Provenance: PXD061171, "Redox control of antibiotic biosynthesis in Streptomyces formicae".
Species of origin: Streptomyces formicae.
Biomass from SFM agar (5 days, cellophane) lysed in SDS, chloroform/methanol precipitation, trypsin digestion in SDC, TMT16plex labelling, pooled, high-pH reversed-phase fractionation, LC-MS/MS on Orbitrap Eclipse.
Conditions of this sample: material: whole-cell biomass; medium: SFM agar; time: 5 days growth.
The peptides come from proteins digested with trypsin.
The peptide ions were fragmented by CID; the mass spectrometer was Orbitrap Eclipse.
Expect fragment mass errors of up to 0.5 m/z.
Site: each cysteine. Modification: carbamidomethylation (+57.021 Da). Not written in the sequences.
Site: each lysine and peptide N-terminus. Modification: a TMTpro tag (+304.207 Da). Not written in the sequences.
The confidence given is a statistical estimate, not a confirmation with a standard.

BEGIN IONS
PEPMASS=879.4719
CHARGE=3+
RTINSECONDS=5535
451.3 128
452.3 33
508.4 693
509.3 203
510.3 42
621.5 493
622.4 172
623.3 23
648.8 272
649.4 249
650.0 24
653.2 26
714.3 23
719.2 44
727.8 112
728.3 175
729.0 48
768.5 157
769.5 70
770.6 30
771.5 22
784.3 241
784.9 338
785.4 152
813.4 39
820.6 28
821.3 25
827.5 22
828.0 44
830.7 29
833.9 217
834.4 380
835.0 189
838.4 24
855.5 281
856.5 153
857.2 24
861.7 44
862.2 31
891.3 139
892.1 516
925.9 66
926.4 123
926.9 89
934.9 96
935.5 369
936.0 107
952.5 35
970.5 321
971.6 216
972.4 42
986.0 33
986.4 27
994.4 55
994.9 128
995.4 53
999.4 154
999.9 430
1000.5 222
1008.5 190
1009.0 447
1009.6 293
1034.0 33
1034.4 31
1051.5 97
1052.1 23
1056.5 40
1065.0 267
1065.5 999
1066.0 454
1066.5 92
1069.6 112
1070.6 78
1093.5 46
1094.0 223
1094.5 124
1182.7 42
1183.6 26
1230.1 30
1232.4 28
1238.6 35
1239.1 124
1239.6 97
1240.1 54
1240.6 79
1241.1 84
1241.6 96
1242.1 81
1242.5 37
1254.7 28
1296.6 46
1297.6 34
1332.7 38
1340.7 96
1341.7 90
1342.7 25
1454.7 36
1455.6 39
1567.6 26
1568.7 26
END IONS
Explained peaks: 451.3: y1 +K, 508.4: y2 +G, 621.5: y3 +L, 768.5: y4 +F, 855.5: y5 +S, 970.5: y6 +D, 1069.6: y7 +V, 1182.7: y8 +L, 1340.7: y10 +SA, 1296.6: b8, 648.8: b8 2+, 1454.7: b10 +SA, 727.8: b10 2+, 784.9: b11 2+ +L, 834.4: b12 2+ +V, 891.3: b13 2+ +D, 935.5: b14 2+ +S, 1009.0: b15 2+ +F, 1065.5: b16 2+ +L, 1094.0: b17 2+ +G, 952.5: y6-H2O, 1000.5: b6-H2O, 452.3: y1 isotope, 509.3: y2 isotope, 622.4: y3 isotope, 769.5: y4 isotope, 856.5: y5 isotope, 971.6: y6 isotope, 1070.6: y7 isotope, 1183.6: y8 isotope, 1297.6: b8 isotope, 1341.7: y10 isotope
Suggested sequence: RELGEEYDSALVDSFLGK (almost certain, 99%)
PTMs: only the fixed ones
Molecular formula: C105[13C]14H188N24[15N]4O38
Monoisotopic mass: 2635.3990 Da
Precursor mass error: -2.0 ppm
Intensity explained: 53%
Bonds covered: 9 of 17
Protein: Integral membrane protein (KY5_3272, A0A291Q916)
Position in protein: 20-37
Species: Streptomyces formicae
Residues the ladder does not order: R1-D8, S9-A10